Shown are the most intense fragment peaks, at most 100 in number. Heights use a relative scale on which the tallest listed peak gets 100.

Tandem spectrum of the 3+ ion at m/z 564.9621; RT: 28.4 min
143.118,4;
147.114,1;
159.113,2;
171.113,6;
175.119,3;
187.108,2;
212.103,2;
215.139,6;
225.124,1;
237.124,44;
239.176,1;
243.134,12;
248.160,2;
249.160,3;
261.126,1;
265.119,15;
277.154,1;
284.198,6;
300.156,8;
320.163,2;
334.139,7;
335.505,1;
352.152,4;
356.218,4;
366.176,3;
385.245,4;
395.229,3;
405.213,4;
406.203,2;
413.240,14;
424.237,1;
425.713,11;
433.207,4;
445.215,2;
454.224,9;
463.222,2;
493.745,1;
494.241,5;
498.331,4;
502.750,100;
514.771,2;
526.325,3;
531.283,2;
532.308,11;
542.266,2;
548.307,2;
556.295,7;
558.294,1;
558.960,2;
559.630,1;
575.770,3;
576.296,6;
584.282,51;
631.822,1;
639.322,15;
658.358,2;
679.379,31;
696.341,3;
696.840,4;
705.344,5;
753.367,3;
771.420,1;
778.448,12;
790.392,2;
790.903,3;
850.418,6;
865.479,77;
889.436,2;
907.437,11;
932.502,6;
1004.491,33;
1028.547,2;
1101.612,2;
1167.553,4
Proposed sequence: LGIEIYPGPNPHTER
Probability: 99%
Mods: none
Elemental formula: C76H117N21O23
Calculated mass: 1691.8631 Da
Matched intensity: 59%
Bond coverage: 13 of 14
Source protein: Ribosomal silencing factor RsfS (rsfS, A0A0D8FYF7)
Position in protein: 11-25
Neutral mass: 1691.864 Da
Order not shown by the fragments: T13-E14
Matched peaks: a(2) 143.12, b(2) 171.11, y(1) 175.12, internal PN 212.10, internal IE-CO 215.14, internal IE-H2O 225.12, internal IE 243.13, internal IY-CO 249.16, internal YP 261.13, internal IY 277.15, b(3) 284.20, internal GIE 300.16, y(5)^2 320.16, internal IEI 356.22, internal PGPN 366.18, a(4) 385.25, b(4)-H2O 395.23, y(3) 405.21, b(4) 413.24, y(7)^2 425.71, y(8)-H2O^2 445.22, y(8)^2 454.22, y(9)-H2O^2 493.75, y(9)-NH3^2 494.24, a(5) 498.33, y(9)^2 502.75, b(5) 526.33, y(4) 542.27, precursor-H2O^3 558.96, y(10)-NH3^2 575.77, y(10)^2 584.28, y(11)-H2O^2 631.82, y(5) 639.32, y(12)-H2O^2 696.34, y(12)-H2O^2 13C 696.84, y(12)^2 705.34, y(6) 753.37, y(14)^2 790.39, y(7) 850.42, y(8)-H2O 889.44, y(8) 907.44, y(9) 1004.49, y(10) 1167.55

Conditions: The sample was obtained from Ferrimicrobium acidiphilum DSM 19497. Experimental condition: strain: DSM 19497; material: cells. For digestion, trypsin was used. Fragmentation was carried out by HCD, with Orbitrap Fusion as the instrument.